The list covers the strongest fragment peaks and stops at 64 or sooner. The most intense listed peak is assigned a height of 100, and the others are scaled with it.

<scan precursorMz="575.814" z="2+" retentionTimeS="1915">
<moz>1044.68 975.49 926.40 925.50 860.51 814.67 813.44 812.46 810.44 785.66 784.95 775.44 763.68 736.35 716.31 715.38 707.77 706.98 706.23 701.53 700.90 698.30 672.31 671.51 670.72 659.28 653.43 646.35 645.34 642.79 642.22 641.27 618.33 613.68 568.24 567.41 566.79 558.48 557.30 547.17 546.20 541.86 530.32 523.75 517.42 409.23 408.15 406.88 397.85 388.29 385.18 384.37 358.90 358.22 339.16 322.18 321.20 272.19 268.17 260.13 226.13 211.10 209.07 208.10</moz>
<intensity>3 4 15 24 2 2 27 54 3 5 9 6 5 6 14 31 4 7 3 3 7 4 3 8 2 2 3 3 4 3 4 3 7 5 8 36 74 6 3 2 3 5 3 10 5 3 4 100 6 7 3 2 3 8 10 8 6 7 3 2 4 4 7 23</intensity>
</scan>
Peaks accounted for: 208.10 -> b2-H2O; 226.13 -> b2; 321.20 -> b3-H2O; 322.18 -> b3-NH3; 339.16 -> b3; 358.22 -> y7(2+); 388.29 -> y4; 406.88 -> y8(2+); 566.79 -> parent-H2O(2+); 618.33 -> y6; 715.38 -> y7; 716.31 -> y7 13C; 812.46 -> y8; 813.44 -> y8 13C; 925.50 -> y9; 926.40 -> y9 13C
Peptide: QPLPPTEAAAR
Confidence: high, 99%
Alternatives: none
Monoisotopic mass: 1149.6142 Da | Explained intensity: 63% | Bond coverage: 5 of 10 | Neutral mass: 1149.613 Da | Specificity: one end was not made by the enzyme | Order not fixed by the main ion series: Q1-P2, T6-E7, A8-R11

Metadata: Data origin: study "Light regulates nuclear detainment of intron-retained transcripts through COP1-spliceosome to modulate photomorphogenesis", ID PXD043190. Biological source: Arabidopsis thaliana. Experimental condition: genotype: DCS5 overexpression (YFP tag); treatment: immunoprecipitation bait DCS5 (YFP tag). Proteins were digested with trypsin. Spectra were acquired by HCD fragmentation; the instrument was Orbitrap Fusion. Fragment tolerance: 0.5 m/z.